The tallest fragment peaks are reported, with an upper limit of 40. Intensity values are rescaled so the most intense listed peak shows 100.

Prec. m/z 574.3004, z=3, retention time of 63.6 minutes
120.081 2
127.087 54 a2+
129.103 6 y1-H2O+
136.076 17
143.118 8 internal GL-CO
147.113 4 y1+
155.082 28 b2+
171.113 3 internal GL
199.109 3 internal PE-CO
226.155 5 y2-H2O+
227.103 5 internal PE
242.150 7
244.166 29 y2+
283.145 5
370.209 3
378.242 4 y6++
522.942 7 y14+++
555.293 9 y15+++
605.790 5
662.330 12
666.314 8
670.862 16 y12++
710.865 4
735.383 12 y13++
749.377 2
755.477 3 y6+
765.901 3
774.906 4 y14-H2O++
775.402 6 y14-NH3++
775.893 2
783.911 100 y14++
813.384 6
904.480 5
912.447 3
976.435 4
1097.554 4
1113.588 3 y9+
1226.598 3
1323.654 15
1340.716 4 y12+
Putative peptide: GPPEGGLNEDERLLPK
Conf.: 90%
Elemental formula: C74H121N21O26
Precursor error: +0.1 ppm
Matched intensity: 74%
Bond coverage: 8 of 15
Protein match: Tyrosine-protein kinase ABL1 (ABL1, P00519)
Organism: Homo sapiens

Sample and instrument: This one is from Homo sapiens. Protease: trypsin. Tandem mass spectra were obtained by HCD.